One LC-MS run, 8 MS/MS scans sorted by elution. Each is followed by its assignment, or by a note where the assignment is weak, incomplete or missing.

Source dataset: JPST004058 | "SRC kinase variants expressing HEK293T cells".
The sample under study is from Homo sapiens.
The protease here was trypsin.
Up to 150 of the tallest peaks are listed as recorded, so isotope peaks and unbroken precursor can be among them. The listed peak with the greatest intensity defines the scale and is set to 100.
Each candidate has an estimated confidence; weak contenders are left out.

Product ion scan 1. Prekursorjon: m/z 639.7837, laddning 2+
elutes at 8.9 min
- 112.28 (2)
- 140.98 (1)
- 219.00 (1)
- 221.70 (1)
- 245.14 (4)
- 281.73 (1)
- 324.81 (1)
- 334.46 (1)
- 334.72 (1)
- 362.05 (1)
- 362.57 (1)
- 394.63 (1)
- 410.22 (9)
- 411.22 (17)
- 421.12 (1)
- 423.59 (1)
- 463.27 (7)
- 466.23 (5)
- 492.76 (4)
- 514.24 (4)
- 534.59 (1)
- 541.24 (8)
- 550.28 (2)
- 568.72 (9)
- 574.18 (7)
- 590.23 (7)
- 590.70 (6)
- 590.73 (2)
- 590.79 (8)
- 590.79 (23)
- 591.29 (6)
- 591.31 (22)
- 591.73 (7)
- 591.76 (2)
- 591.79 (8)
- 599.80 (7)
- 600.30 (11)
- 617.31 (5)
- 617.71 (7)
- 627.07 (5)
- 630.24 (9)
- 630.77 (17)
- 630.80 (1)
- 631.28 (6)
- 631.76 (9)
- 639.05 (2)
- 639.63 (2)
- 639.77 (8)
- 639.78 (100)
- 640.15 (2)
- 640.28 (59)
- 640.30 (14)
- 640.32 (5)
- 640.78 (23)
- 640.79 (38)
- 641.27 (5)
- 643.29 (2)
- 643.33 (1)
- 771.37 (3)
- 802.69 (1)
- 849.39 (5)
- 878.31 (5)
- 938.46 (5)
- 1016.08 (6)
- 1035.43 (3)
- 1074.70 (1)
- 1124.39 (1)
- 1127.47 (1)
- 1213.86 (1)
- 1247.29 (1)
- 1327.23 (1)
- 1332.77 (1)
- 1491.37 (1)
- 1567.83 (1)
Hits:
  RSPS[+79.9663]PGNSPSGR [probable, 85%]
  something else [outside chance, 15%]
Molecular formula: C47H80N19O21P
Mass error: +1.1 ppm
Residues whose order the peaks leave open: R1-S2, P3-S4, P5-G6, N7-R12
Labelled peaks: 410.22: b4-H3PO4, 590.79: p-H3PO4²⁺, 591.29: p-H3PO4²⁺+i, 617.31: y6, 630.77: p-H2O²⁺, 639.78: p²⁺, 640.28: p²⁺+i, 640.78: p²⁺+2i, 771.37: y8, 1035.43: y10

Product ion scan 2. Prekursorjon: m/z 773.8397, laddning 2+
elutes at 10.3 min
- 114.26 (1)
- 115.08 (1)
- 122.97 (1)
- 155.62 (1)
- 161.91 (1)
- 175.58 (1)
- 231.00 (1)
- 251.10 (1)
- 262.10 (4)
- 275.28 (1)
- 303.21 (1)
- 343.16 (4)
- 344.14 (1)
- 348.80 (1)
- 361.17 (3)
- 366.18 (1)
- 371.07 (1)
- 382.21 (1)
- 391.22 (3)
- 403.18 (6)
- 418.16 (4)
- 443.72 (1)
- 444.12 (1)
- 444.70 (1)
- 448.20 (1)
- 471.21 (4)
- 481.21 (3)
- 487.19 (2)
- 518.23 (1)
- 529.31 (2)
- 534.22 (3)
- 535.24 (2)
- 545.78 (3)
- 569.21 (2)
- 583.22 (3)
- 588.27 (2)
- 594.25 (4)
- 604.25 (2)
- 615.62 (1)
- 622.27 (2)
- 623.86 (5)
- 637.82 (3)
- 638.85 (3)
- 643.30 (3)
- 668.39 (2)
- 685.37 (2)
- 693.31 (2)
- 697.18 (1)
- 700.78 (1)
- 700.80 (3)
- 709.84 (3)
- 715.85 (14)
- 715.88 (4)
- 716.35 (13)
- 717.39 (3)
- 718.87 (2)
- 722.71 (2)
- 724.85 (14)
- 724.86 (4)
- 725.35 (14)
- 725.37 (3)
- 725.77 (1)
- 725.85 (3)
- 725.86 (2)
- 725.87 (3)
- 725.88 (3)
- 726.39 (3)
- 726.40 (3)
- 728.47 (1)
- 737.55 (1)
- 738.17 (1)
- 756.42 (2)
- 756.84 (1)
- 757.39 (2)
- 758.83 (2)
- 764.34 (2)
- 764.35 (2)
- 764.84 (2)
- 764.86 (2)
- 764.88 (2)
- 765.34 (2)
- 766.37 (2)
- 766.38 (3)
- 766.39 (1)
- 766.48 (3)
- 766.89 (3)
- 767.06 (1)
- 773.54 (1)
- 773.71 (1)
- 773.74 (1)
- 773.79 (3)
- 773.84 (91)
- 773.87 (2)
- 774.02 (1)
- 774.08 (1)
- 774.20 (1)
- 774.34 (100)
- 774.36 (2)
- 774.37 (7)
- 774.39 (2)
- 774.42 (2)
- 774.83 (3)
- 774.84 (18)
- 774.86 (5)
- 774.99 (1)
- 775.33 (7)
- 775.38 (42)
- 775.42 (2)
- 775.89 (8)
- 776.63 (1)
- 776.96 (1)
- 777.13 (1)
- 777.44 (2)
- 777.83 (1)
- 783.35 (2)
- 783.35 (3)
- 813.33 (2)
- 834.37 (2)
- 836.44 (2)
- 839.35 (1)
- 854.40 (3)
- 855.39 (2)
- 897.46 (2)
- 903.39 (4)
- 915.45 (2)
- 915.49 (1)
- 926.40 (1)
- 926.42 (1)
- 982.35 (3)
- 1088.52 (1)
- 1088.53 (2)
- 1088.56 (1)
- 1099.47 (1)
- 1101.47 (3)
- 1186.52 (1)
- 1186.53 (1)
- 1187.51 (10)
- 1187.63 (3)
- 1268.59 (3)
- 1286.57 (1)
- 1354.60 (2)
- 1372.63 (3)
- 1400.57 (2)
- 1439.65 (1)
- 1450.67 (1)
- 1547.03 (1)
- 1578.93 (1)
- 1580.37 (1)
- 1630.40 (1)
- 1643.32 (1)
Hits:
  SSSVSSSAASS[+79.9663]PERK [probable, 90%]
  SSSVSSSAAS[+79.9663]SPERK [outside chance, 10%]
The peaks do not settle the modification site.
Molecular formula: C57H100N19O29P
Mass error: -1.5 ppm
Residues whose order the peaks leave open: S10-S11, P12-E13
Labelled peaks under the best match: 262.10: b3, 303.21: y2, 343.16: b4-H2O, 361.17: b4, 448.20: b5, 529.31: y4, 535.24: b6, 604.25: b7-H2O, 622.27: b7, 637.82: y13-H3PO4²⁺, 643.30: y12²⁺, 685.37: y6-H3PO4, 693.31: b8, 700.78: b14²⁺, 724.85: p-H3PO4²⁺, 725.35: p-H3PO4²⁺+i, 725.85: p-H3PO4²⁺+2i, 756.42: y7-H3PO4, 764.34: b9, 764.84: p-H2O²⁺, 765.34: p-H2O²⁺+i, 773.84: p²⁺, 783.35: y6, 1088.53: y11-H3PO4, 1099.47: y10, 1186.52: y11, 1354.60: y13-H2O, 1372.63: y13, 1400.57: b14

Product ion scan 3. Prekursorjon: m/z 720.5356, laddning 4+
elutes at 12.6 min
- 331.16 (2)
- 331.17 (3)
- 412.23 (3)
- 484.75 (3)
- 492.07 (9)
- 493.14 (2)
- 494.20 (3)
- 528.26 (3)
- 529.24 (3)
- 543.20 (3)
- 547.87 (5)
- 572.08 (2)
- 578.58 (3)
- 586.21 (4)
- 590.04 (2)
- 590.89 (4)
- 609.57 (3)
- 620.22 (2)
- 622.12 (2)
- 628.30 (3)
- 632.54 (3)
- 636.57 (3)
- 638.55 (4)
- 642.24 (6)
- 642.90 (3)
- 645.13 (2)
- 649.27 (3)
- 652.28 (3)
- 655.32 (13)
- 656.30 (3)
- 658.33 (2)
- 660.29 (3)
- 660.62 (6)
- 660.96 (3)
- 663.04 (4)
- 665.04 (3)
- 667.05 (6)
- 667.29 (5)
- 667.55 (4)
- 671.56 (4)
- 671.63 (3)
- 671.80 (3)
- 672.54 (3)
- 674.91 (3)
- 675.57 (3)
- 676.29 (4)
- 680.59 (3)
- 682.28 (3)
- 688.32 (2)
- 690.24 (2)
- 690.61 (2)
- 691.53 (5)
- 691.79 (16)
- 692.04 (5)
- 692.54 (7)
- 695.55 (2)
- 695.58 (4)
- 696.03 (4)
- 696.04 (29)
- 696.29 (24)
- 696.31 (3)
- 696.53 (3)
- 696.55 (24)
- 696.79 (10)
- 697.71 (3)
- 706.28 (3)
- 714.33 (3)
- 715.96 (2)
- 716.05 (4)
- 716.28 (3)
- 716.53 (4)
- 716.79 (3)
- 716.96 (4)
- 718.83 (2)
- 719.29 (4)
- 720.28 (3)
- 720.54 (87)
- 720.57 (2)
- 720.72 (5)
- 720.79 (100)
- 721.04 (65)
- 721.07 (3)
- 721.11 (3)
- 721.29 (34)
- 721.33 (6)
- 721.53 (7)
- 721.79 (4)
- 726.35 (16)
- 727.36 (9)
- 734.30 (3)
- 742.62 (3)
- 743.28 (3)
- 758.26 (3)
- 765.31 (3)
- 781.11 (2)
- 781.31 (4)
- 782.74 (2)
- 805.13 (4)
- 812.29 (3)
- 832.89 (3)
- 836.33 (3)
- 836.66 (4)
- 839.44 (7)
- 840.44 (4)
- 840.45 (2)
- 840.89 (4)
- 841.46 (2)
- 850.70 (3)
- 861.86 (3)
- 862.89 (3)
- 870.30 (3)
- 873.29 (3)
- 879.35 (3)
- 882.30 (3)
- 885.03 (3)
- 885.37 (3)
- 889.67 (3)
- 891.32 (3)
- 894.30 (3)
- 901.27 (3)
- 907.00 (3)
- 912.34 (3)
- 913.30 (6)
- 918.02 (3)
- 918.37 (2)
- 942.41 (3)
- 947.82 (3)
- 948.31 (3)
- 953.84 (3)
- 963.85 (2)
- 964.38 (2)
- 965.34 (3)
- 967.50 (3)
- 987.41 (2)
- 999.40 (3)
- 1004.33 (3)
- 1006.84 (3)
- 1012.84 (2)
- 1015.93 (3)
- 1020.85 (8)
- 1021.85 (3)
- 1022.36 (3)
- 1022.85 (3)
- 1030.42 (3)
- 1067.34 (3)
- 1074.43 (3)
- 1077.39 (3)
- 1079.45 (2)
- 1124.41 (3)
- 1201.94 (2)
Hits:
  KSDGAC[+57.0215]DS[+79.9663]PSS[+79.9663]DKENSSQIAQDHQK [outside chance, 25%]
  KS[+79.9663]DGAC[+57.0215]DS[+79.9663]PSSDKENSSQIAQDHQK [outside chance, 15%]
  KSDGAC[+57.0215]DS[+79.9663]PS[+79.9663]SDKENSSQIAQDHQK [outside chance, 15%]
  KSDGAC[+57.0215]DS[+79.9663]PSSDKENS[+79.9663]SQIAQDHQK [outside chance, 10%]
  something else [outside chance, 35%]
The peaks do not settle the modification site.
Labelled peaks under the best match: 331.16: b3, 412.23: y3, 494.20: b10-H3PO4²⁺, 628.30: y11²⁺, 655.32: y5, 660.29: y17³⁺, 696.04: p-H3PO4⁴⁺, 696.29: p-H3PO4⁴⁺+i, 696.55: p-H3PO4⁴⁺+2i, 715.96: y18³⁺, 716.28: p-NH3⁴⁺, 716.53: p-NH3⁴⁺+i, 720.54: p⁴⁺, 720.79: p⁴⁺+i, 721.04: p⁴⁺+2i, 721.29: p⁴⁺+3i, 726.35: y6, 839.44: y7, 840.45: y7+i, 841.46: y7+2i, 901.27: b8, 913.30: b16²⁺, 947.82: b17-H2O²⁺, 967.50: y8, 1020.85: b18²⁺, 1067.34: b10-H2O, 1077.39: b19²⁺, 1201.94: y20-H2O²⁺

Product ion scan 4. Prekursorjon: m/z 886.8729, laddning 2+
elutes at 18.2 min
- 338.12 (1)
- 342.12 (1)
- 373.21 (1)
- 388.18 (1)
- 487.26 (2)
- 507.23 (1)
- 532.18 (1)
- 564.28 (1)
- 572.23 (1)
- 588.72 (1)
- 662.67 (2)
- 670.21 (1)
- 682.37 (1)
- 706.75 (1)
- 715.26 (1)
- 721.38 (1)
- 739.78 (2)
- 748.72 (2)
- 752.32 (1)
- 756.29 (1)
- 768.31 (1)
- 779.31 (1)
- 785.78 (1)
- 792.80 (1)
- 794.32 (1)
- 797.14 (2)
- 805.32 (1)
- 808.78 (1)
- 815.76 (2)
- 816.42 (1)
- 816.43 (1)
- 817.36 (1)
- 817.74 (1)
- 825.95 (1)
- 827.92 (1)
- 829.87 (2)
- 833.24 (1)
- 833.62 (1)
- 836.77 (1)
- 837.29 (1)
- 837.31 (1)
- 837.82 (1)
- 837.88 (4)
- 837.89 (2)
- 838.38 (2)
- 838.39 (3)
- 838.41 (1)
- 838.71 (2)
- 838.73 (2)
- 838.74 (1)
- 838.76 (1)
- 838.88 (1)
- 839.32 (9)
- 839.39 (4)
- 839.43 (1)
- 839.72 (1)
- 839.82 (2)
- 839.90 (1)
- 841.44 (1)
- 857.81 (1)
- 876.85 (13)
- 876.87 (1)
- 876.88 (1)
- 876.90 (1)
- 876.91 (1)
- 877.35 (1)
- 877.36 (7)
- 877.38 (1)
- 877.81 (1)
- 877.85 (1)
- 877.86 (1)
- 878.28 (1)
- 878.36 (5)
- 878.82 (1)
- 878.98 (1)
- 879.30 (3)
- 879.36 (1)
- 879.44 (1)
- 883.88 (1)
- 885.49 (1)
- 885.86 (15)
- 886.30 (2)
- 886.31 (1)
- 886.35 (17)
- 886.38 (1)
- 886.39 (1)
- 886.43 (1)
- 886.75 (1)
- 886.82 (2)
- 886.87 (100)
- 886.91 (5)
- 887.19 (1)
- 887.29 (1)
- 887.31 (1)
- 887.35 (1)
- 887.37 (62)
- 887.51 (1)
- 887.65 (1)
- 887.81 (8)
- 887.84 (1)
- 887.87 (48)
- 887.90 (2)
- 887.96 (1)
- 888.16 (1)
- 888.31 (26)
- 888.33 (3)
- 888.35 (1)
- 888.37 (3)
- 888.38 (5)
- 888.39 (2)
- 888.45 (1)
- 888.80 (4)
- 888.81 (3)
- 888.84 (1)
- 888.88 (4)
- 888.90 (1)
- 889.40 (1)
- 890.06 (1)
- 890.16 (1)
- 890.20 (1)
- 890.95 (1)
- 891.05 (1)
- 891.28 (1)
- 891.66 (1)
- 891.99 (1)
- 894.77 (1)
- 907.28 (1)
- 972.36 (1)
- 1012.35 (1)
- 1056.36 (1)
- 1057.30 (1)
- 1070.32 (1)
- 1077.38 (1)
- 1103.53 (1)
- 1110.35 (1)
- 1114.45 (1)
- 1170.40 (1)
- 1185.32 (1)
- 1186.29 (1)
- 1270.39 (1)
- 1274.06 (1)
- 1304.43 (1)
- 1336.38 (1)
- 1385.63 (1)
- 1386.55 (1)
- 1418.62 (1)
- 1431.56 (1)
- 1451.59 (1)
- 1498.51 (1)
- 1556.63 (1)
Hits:
  KGSDS[+79.9663]DTDASNLETPR [favoured, 80%]
  KGS[+79.9663]DSDTDASNLETPR [outside chance, 5%]
The peaks do not settle the modification site.
Labelled peaks under the best match: 373.21: y3, 388.18: b4, 572.23: b6-H3PO4, 670.21: b6, 816.42: y7, 837.88: p-H3PO4²⁺, 838.38: p-H3PO4²⁺+i, 886.87: p²⁺, 1103.53: y10

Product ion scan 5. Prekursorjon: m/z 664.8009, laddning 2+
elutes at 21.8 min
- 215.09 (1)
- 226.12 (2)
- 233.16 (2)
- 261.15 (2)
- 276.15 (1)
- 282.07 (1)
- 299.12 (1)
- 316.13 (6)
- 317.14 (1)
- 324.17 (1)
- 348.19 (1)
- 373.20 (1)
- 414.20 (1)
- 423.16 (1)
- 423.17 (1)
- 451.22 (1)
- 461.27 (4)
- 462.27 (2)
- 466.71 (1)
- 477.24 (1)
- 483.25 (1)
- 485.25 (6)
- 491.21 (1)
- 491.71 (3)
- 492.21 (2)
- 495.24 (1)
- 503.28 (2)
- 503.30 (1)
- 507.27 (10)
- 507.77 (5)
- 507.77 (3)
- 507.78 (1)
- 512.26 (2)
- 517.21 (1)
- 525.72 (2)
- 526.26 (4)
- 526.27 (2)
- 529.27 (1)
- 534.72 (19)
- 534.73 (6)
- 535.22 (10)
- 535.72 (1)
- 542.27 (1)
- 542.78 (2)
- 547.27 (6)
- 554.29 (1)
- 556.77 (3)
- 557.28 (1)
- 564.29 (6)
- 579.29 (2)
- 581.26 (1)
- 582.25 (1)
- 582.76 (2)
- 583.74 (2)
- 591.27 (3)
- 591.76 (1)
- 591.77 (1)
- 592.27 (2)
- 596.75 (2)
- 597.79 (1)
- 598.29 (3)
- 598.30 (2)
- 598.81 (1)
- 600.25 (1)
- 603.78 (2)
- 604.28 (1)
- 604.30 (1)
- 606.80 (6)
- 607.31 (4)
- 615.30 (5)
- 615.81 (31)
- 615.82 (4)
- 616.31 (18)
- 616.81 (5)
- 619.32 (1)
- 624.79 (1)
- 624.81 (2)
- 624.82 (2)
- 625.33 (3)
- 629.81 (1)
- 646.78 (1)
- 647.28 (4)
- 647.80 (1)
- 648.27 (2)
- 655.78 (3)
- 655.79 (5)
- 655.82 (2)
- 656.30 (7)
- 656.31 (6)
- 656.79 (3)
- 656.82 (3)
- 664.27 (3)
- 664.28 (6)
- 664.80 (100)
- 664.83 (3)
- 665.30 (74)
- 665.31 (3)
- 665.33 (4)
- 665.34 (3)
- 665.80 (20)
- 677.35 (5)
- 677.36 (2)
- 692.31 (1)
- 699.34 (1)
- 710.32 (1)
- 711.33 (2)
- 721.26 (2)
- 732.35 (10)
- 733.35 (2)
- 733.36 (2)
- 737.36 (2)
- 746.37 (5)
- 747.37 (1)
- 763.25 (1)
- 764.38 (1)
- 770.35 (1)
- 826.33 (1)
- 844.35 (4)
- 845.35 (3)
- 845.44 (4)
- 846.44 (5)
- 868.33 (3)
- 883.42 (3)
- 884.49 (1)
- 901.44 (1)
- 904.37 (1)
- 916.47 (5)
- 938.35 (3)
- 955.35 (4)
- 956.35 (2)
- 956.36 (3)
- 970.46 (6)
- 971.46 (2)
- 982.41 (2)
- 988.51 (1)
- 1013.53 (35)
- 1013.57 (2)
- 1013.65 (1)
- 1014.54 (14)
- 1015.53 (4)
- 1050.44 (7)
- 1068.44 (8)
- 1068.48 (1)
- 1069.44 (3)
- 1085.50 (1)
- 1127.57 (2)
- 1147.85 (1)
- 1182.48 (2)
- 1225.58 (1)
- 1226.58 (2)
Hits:
  FLSHS[+79.9663]TDSLNK [secure, 98%]
Molecular formula: C54H86N15O22P
Mass error: +4.7 ppm
Residues whose order the peaks leave open: L2-S3, T6-D7
Labelled peaks: 233.16: a2, 261.15: y2, 348.19: b3, 461.27: y4, 462.27: y4+i, 485.25: b4, 491.21: y8²⁺, 525.72: b9-H2O²⁺, 534.72: b9²⁺, 535.22: b9²⁺+i, 535.72: b9²⁺+2i, 542.27: y10-H3PO4²⁺, 542.78: y10-H3PO4²⁺+i, 582.25: y10-H2O²⁺, 582.76: y10-NH3²⁺, 591.27: y10²⁺, 591.77: y10²⁺+i, 592.27: y10²⁺+2i, 615.81: p-H3PO4²⁺, 616.31: p-H3PO4²⁺+i, 655.79: p-H2O²⁺, 656.30: p-NH3²⁺, 664.80: p²⁺, 665.30: p²⁺+i, 677.35: y6, 746.37: y7-H3PO4, 747.37: y7-H3PO4+i, 770.35: b7-H3PO4, 826.33: y7-H2O, 844.35: y7, 845.35: y7+i, 868.33: b7, 883.42: y8-H3PO4, 955.35: b8, 956.36: b8+i, 970.46: b9-H3PO4, 971.46: b9-H3PO4+i, 1050.44: b9-H2O, 1068.44: b9, 1069.44: b9+i, 1182.48: b10
Another precursor seems to contribute: NSNPALNDNLEK [z=2] - 276.15: y2, 316.13: b3, 503.28: y4, 732.35: y6, 845.44: y7, 916.47: y8, 1013.53: y9, 1127.57: y10

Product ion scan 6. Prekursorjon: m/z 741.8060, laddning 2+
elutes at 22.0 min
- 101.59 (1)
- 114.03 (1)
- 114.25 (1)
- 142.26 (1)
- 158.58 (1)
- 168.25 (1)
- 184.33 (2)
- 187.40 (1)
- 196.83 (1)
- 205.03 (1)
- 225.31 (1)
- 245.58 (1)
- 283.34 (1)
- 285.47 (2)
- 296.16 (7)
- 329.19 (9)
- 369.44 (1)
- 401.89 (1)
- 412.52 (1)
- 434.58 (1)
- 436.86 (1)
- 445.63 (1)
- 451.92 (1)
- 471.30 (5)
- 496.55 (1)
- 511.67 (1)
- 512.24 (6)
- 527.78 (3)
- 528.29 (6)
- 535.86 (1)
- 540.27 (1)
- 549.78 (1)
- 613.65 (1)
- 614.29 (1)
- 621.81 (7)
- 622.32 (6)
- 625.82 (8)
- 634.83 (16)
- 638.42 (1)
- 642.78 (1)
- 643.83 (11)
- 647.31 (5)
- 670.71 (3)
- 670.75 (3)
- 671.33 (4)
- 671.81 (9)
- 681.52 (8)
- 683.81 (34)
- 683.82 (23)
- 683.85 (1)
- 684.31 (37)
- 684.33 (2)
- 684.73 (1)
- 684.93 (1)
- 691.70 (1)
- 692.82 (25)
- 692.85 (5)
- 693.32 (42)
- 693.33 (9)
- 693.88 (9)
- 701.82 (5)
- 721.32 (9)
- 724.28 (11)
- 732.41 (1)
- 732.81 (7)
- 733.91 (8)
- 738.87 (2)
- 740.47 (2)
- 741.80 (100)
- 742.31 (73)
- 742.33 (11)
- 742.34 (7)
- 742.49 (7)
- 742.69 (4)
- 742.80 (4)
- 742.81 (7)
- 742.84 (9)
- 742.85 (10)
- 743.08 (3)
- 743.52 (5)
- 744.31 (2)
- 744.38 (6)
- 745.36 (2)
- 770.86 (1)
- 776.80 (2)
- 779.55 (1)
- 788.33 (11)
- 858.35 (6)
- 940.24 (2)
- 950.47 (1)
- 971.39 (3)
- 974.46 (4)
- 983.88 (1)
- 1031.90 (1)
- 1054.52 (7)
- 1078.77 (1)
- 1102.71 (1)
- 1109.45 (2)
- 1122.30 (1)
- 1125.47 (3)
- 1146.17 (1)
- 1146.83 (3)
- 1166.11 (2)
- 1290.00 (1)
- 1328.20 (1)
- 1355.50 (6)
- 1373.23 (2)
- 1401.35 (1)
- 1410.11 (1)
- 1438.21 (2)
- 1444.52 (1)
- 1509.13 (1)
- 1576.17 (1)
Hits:
  RGLNSS[+79.9663]FETS[+79.9663]PK [favoured, 80%]
  RGLNS[+79.9663]SFETS[+79.9663]PK [outside chance, 5%]
  something else [outside chance, 15%]
The peaks do not settle the modification site.
Labelled peaks under the best match: 528.29: b5, 692.82: p-H3PO4²⁺, 693.32: p-H3PO4²⁺+i, 732.81: p-H2O²⁺, 741.80: p²⁺, 742.31: p²⁺+i, 744.38: b7-H3PO4, 788.33: y6, 971.39: b8, 974.46: b9-H3PO4

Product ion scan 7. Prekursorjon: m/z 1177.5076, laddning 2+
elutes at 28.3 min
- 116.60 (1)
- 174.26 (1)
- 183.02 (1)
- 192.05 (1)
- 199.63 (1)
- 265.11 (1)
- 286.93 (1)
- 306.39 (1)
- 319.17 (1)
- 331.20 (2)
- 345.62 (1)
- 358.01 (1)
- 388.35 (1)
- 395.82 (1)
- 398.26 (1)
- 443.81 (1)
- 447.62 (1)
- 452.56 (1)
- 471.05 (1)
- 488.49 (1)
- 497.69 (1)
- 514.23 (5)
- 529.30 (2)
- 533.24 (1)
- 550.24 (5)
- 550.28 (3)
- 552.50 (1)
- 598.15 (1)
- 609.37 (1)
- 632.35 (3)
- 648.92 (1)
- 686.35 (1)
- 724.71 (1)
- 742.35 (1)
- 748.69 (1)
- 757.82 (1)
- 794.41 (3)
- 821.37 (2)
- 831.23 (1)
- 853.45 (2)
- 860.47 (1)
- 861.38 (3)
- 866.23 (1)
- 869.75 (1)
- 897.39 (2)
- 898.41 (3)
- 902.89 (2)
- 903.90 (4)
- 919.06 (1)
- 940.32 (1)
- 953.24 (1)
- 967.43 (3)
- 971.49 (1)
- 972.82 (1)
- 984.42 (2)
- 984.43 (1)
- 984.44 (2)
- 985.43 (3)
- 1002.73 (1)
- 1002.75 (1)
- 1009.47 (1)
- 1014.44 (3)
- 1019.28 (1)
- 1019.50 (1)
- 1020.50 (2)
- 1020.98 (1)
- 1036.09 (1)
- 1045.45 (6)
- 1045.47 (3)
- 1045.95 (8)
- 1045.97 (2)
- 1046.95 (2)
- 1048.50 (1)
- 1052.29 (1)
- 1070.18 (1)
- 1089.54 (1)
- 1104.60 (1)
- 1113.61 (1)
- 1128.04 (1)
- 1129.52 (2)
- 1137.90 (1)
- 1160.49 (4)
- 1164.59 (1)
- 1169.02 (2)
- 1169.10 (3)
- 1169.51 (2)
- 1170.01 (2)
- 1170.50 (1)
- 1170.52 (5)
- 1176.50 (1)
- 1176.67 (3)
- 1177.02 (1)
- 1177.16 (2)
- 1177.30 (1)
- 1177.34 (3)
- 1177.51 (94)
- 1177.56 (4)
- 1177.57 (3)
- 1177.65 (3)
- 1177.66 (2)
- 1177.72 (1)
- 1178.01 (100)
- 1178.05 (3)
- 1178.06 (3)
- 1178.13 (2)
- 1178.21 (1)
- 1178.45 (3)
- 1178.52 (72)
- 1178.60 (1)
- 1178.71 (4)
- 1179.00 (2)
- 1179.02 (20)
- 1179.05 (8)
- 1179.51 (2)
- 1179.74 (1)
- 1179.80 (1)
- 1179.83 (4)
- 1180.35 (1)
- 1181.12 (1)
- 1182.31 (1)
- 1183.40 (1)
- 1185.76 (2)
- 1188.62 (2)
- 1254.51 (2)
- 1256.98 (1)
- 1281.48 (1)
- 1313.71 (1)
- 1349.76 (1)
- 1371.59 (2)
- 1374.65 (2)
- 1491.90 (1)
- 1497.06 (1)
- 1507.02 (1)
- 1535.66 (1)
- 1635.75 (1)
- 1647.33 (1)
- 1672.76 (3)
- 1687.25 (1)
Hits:
  YTPTSPSYSPSS[+79.9663]PEYTPTSPK [uncertain, 50%]
  YTPTSPSYSPS[+79.9663]SPEYTPTSPK [outside chance, 25%]
  something else [outside chance, 25%]
The peaks do not settle the modification site.
Labelled peaks under the best match: 265.11: b2, 331.20: y3, 529.30: y5, 550.24: b5, 897.39: b8, 902.89: y16²⁺, 984.43: b9, 1019.50: y9, 1045.45: y19²⁺, 1045.95: y19²⁺+i, 1177.51: p²⁺

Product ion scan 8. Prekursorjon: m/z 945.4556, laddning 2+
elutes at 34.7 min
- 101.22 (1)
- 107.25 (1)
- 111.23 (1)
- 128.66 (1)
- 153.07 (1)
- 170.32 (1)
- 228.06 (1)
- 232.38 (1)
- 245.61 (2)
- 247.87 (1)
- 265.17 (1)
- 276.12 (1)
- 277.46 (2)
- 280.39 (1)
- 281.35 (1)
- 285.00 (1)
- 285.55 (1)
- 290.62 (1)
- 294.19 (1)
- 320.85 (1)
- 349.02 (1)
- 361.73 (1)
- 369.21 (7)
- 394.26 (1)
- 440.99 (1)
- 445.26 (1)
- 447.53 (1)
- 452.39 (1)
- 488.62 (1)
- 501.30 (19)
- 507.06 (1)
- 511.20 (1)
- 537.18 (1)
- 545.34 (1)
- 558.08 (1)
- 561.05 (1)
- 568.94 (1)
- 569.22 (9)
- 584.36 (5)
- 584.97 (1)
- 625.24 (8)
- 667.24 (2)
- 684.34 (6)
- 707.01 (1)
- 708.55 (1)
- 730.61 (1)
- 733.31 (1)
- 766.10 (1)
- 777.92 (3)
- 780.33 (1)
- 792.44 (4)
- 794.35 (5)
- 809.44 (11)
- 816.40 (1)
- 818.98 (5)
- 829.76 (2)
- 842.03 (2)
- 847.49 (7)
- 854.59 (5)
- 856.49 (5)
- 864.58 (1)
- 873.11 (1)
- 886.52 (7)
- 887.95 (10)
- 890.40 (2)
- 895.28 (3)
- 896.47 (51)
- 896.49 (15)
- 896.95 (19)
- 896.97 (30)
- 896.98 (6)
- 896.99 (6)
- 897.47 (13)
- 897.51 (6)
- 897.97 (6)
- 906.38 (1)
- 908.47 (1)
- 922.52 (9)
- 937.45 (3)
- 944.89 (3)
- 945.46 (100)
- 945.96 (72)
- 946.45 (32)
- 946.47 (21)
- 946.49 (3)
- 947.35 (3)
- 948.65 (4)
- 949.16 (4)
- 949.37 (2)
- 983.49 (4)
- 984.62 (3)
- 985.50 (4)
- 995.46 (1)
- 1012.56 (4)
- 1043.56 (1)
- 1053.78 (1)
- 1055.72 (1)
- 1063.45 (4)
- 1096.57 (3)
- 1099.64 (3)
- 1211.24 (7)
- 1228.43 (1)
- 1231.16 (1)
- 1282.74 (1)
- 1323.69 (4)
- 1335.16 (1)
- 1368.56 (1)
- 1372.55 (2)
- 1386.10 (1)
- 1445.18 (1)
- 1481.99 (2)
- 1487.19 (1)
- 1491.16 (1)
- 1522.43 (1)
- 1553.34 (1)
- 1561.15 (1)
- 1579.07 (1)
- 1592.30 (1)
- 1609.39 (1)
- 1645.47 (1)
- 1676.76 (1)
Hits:
  GIS[+79.9663]QTNLITTVT[+79.9663]PEKK [uncertain, 50%]
  GIS[+79.9663]QTNLITT[+79.9663]VTPEKK [outside chance, 10%]
  GISQT[+79.9663]NLITTVT[+79.9663]PEKK [outside chance, 10%]
  GIS[+79.9663]QTNLIT[+79.9663]TVTPEKK [outside chance, 10%]
  something else [outside chance, 20%]
The peaks do not settle the modification site.
Labelled peaks under the best match: 501.30: y4, 794.35: b7, 809.44: b8-H3PO4, 890.40: b8-NH3, 896.47: p-H3PO4²⁺, 896.97: p-H3PO4²⁺+i, 897.47: p-H3PO4²⁺+2i, 897.97: p-H3PO4²⁺+3i, 945.46: p²⁺, 945.96: p²⁺+i, 946.45: p²⁺+2i, 946.47: p²⁺+2i, 983.49: y8, 1096.57: y9, 1323.69: y11